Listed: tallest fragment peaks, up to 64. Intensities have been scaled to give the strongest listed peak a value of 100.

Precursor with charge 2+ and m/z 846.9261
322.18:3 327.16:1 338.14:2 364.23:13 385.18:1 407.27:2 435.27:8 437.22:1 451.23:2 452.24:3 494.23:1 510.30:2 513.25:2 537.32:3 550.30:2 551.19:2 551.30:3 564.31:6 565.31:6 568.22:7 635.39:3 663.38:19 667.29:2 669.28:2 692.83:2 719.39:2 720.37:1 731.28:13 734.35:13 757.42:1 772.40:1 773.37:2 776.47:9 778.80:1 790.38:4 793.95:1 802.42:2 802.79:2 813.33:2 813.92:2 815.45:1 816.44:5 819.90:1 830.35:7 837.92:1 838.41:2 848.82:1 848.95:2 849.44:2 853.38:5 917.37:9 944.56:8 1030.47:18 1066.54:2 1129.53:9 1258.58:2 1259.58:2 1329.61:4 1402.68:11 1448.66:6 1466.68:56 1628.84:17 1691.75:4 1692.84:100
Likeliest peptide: ILHAEVISVYC(cam)M(ox)NK, 0.99
Elemental formula: C74H121N19O22S2 | Monoisotopic mass: 1691.8375 Da | Cleavages seen: 10 of 13 | Observed mass: 1691.838 Da
Fragment assignments:
364.23,b3
435.27,b4
451.23,internal-LHAE
551.19,y4-NH3
564.31,b5
568.22,y4
663.38,b6
667.29,y5-CH4SO
731.28,y5
776.47,b7
790.38,y13++
813.33,y6-NH3
830.35,y6
837.92,precursor-H2O++
838.41,precursor-NH3++
853.38,y7-CH4SO
917.37,y7
944.56,b9-H2O
1030.47,y8
1129.53,y9
1258.58,y10
1259.58,y10 13C
1329.61,y11
1402.68,y12-CH4SO
1448.66,y12-H2O
1466.68,y12
1692.84,precursor

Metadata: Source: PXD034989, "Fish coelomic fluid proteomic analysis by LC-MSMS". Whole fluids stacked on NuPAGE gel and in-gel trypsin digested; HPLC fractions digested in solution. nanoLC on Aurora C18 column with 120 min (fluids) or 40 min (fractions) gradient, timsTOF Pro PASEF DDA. Digestion protease: trypsin. The mass spectrometer was timsTOF Pro.